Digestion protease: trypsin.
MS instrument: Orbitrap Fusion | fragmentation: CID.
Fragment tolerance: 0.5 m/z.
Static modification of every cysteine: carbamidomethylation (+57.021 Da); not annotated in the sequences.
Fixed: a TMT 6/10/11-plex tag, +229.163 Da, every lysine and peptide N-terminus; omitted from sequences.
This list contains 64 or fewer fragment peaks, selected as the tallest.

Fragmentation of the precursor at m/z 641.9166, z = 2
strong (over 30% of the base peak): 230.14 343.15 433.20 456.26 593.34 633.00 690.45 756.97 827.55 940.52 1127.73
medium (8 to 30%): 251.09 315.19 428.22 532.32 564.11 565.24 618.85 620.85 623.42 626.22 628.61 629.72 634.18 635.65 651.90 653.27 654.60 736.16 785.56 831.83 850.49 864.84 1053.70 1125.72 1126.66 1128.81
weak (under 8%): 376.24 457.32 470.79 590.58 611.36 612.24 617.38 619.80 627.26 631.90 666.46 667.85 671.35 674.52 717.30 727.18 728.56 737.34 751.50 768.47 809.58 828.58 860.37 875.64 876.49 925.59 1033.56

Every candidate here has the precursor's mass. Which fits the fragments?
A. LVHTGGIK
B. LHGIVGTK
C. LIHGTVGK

LIHGTVGK (C).

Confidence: 99%
Interpreted peaks: 315.19 = a1, 343.15 = b1, 376.24 = y1, 428.22 = a2, 433.20 = y2, 456.26 = b2, 457.32 = b2 13C, 470.79 = y7++, 532.32 = y3, 565.24 = a3, 593.34 = b3, 633.00 = parent-H2O++, 690.45 = y5, 751.50 = b5, 809.58 = y6-H2O, 827.55 = y6, 828.58 = y6 13C, 850.49 = b6, 940.52 = y7